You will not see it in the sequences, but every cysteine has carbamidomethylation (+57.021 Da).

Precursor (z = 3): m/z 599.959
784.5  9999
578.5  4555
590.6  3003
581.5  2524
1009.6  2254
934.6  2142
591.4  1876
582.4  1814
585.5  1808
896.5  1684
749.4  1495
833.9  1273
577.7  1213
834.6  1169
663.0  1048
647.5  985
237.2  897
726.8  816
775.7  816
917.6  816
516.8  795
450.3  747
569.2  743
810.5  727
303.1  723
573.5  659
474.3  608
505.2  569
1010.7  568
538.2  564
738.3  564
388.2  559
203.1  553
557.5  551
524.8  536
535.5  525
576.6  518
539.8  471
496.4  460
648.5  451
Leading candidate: MVDQYLRNMNSDLAK - almost certain, 99%
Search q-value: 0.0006
From protein: Phage shock protein A homolog (ydjF, P54617)
Protein positions: 28-42
Species: Bacillus subtilis
Interpreted peaks: a2 203.1, b4 474.3, y9^2 524.8, b9^2 576.6, y10^2 581.5, y6 647.5, y6 isotope 648.5, y11^2 663.0, y12^2 726.8, y13^2 784.5, y14^2 833.9

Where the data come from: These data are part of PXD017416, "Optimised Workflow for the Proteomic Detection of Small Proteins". Taxonomy: Bacillus subtilis subsp. subtilis str. 168. Sample details: strain: 168 trp+; material: cells; extract: Lys-C digest; method: LTQ Orbitrap Elite, CID. Fragmentation | CID. The fragment scans are low resolution (about ±0.5 m/z).